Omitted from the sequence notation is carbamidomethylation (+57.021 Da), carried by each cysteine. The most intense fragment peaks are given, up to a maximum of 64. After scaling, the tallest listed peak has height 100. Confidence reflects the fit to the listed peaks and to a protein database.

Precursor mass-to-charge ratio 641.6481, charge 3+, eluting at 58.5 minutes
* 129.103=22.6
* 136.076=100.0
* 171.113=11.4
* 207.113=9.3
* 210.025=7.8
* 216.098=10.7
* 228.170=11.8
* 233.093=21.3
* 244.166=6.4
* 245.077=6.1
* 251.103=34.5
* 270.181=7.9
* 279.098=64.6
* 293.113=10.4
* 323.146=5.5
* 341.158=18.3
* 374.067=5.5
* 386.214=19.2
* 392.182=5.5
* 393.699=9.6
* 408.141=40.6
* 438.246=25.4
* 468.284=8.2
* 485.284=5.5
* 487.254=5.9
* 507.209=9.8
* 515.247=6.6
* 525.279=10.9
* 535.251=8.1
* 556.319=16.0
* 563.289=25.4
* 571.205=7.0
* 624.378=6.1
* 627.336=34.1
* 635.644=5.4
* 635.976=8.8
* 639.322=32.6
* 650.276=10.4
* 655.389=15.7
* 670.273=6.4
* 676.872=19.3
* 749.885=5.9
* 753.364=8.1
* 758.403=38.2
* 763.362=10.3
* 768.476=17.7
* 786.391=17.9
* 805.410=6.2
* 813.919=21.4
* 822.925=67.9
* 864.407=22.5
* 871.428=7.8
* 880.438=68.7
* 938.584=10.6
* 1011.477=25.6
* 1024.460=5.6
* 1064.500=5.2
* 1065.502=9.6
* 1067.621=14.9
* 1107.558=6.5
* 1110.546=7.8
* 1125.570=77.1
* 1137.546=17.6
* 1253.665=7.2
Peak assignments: 438.25 -> y(4)+; 525.28 -> y(5)+ +S; 639.32 -> y(6)+ +N; 786.39 -> y(7)+ +F; 393.70 -> y(7)++; 1125.57 -> y(10)+ +PEL; 563.29 -> y(10)++; 1253.67 -> y(11)+ +K; 627.34 -> y(11)++; 676.87 -> y(12)++ +V; 758.40 -> y(13)++ +Y; 822.93 -> y(14)++ +E; 880.44 -> y(15)++ +D; 279.10 -> b(2)+ +YD; 408.14 -> b(3)+ +E; 571.21 -> b(4)+ +Y; 670.27 -> b(5)+ +V; 1024.46 -> b(8)+ +KPE; 1137.55 -> b(9)+ +L; 129.10 -> y(1)-H2O+; 1107.56 -> y(10)-H2O+; 749.89 -> y(13)-NH3++; 813.92 -> y(14)-H2O++; 871.43 -> y(15)-H2O++; 251.10 -> a(2)+; 635.64 -> precursor-H2O+++; 635.98 -> precursor-NH3+++; 228.17 -> internal-VK; 245.08 -> internal-DE; 293.11 -> internal-EY; 392.18 -> internal-EYV; 468.28 -> internal-KPEL; 487.25 -> internal-PELF; 507.21 -> internal-DEYV; 136.08 -> Y immonium
Best match: YDEYVKPELFNSPGHK (prob. 0.99)
Modified residues: none | Formula: C89H127N21O27 | Mass error: +0.7 ppm | Intensity explained: 72% | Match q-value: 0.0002 | Observed mass: 1921.922 Da | Order not fixed by the main ion series: P7-E8, P13-K16
Likely interfering peptide: VAVFTLDGESSR (2+), giving 171.11 -> b(2)+; 270.18 -> b(3)+; 535.25 -> y(5)+; 650.28 -> y(6)+; 763.36 -> y(7)+; 864.41 -> y(8)+; 1011.48 -> y(9)+; 1110.55 -> y(10)+

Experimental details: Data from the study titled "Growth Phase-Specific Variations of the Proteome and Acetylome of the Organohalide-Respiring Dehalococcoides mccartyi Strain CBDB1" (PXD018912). The sample derives from Dehalococcoides mccartyi CBDB1. The sample was digested using trypsin.